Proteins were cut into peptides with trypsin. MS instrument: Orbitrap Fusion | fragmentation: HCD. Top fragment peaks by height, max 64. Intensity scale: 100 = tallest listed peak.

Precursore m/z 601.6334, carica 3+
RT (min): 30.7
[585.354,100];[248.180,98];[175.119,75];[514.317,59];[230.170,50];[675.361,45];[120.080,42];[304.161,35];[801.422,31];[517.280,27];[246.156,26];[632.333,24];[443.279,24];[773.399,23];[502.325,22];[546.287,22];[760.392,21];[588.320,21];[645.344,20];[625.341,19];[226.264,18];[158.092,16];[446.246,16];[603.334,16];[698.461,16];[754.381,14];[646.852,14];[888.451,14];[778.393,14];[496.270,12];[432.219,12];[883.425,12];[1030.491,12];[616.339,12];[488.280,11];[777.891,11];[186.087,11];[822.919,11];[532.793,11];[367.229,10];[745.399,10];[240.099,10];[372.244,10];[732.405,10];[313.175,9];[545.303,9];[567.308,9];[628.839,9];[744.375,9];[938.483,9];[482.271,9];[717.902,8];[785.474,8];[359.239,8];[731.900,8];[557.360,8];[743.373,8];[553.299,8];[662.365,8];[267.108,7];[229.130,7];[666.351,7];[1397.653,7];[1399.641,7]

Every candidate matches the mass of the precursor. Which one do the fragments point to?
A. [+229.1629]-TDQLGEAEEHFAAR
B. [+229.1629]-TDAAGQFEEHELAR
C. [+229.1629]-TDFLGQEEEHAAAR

Option B.

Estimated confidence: confident
What each peak is:
- 120.080: immonium F
- 158.092: y1-NH3
- 175.119: y1
- 229.130: y2-NH3
- 230.170: tag ion
- 246.156: y2
- 313.175: y5²⁺
- 359.239: y3
- 446.246: b2
- 488.280: y4
- 517.280: b3
- 588.320: b4
- 625.341: y5
- 645.344: b5
- 745.399: a6
- 754.381: y6
- 773.399: b6
- 883.425: y7
- 1030.491: y8